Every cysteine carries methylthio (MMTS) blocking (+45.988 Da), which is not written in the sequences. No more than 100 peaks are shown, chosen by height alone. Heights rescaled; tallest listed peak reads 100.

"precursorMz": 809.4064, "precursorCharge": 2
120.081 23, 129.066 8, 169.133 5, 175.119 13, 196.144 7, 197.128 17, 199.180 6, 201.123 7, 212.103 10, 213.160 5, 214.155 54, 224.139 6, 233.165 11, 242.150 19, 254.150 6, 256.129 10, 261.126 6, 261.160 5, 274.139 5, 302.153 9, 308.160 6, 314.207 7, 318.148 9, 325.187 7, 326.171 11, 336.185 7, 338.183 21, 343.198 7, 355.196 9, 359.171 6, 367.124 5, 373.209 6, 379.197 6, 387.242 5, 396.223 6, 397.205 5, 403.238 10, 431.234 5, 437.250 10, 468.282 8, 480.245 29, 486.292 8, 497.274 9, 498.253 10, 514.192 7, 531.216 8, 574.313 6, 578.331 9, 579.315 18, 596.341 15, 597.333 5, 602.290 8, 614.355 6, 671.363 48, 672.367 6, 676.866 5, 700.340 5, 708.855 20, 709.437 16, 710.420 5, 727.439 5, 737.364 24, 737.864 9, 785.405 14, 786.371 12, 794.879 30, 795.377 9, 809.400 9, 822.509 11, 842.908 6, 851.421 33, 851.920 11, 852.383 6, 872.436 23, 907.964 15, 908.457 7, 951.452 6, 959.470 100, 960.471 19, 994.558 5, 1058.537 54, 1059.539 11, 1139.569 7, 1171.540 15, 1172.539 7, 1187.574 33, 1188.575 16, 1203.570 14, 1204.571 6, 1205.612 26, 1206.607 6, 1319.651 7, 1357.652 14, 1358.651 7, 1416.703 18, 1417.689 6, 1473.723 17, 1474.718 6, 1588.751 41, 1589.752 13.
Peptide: FISVGYVDDTQFAR
Certainty: probable
Mods: none
Chemical formula: C74H108N18O23
Calculated monoisotopic mass: 1616.7835 Da
Error: +9.1 ppm
Intensity explained: 9%
Backbone bonds with an ion: 6 of 13
Species: Rattus norvegicus
Precursor neutral mass: 1616.798 Da
Annotated peaks: F immonium at 120.081; y1 at 175.119; a2 at 233.165; b2 at 261.160; y6 at 737.364; precursor(2+) at 809.400; y7 at 852.383; y8 at 951.452; y10 at 1171.540; y10 iso1 at 1172.539

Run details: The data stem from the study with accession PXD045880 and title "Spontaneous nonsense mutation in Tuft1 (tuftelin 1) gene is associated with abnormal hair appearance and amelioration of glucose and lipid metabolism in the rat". Material from Rattus norvegicus was analysed. The study asks how a spontaneous nonsense mutation in the Tuft1 gene, found in the BXH6 recombinant inbred rat strain, affects glucose and lipid metabolism. Liver proteomes of four wild-type and four Tuft1 mutant BXH6 rats were compared by label-free DDA proteomics. Sample conditions: strain: BXH6 recombinant inbred; material: liver; genotype: wild type. The digestion used trypsin. The spectra come from Orbitrap Exploris 480, and fragmentation was by HCD.